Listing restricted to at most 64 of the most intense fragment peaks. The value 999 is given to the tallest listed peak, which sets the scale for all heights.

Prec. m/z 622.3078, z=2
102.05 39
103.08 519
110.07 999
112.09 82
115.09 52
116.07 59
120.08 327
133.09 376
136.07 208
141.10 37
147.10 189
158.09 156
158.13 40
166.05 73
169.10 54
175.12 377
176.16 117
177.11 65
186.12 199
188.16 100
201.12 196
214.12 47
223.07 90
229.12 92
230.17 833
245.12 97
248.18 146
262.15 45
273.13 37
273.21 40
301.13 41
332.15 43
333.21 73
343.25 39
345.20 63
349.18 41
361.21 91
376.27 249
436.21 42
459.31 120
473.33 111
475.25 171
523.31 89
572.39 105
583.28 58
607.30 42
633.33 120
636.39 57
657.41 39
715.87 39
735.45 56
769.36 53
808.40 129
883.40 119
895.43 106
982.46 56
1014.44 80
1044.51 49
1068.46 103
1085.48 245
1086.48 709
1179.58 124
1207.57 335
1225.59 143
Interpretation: (+229.16)-MNWFSSSR, probability 0.99
PTMs: a TMT 6/10/11-plex tag on the N-terminus | Precursor mass error: -0.6 ppm | Intensity explained: 31% | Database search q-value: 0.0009 | Neutral mass: 1242.601 Da
Assignments: 175.12 y1; 262.15 y2; 349.18 y3; 436.21 y4; 583.28 y5; 769.36 y6; 883.40 y7; 361.21 b1; 475.25 b2; 808.40 b4; 895.43 b5; 982.46 b6; 158.09 y1-NH3; 245.12 y2-NH3; 332.15 y3-NH3; 333.21 a1; 633.33 a3; 112.09 immonium R-NH3; 120.08 immonium F; 230.17 whole tag

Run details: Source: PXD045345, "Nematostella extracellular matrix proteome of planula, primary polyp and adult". The material is from Nematostella vectensis. Sample conditions: material: decellularized mesoglea (extracellular matrix). Enzyme used for proteolysis: trypsin. Data were collected on Q Exactive.